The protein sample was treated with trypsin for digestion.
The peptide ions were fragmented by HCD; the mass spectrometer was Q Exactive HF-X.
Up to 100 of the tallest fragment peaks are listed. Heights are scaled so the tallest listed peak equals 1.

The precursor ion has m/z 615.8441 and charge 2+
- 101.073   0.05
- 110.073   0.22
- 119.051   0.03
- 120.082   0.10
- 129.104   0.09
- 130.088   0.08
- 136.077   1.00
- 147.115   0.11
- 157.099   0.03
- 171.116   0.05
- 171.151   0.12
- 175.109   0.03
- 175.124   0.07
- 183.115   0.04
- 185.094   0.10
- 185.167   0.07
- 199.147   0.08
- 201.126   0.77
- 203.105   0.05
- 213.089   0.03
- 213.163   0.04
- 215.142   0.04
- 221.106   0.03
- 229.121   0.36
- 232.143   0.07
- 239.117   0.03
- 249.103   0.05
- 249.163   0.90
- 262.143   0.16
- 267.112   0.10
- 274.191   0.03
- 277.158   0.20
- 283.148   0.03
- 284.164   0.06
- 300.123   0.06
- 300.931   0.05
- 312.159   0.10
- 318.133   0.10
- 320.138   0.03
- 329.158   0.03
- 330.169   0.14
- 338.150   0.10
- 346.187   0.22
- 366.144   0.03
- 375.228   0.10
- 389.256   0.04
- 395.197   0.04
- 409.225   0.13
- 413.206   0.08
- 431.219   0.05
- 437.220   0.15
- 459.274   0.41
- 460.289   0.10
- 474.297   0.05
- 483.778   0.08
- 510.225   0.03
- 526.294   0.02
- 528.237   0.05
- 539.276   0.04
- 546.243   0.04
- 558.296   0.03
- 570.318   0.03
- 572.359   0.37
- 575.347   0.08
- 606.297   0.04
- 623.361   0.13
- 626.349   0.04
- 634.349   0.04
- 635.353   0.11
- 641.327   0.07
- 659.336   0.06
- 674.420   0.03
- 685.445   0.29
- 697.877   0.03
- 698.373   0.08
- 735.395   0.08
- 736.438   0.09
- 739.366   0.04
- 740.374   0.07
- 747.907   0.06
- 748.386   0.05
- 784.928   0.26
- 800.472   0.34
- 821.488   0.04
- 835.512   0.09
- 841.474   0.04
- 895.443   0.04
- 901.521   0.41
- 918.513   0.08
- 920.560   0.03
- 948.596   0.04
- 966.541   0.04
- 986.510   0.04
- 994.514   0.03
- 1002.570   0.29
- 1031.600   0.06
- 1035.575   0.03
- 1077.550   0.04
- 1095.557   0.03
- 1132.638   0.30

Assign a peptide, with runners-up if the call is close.
DLTTDLLINGR (confidence 99%)

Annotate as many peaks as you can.
y1 175.124
a2 201.126
b2 229.121
y2 232.143
internal-TTD-18 300.123
b3-18 312.159
internal-TTD 318.133
y3-17 329.158
b3 330.169
y3 346.187
b4-18 413.206
b4 431.219
y4 459.274
b5-18 528.237
b5 546.243
y5 572.359
b6-18 641.327
b6 659.336
y6 685.445
y7 800.472
y8 901.521
y9 1002.570

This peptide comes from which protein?
Large ribosomal subunit protein bL17 (rplQ, A0AB35FZM9, Leuconostoc gelidum), residues 19 to 29.

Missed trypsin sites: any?
No missed sites.

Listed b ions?
b2, b3, b4, b5 and b6.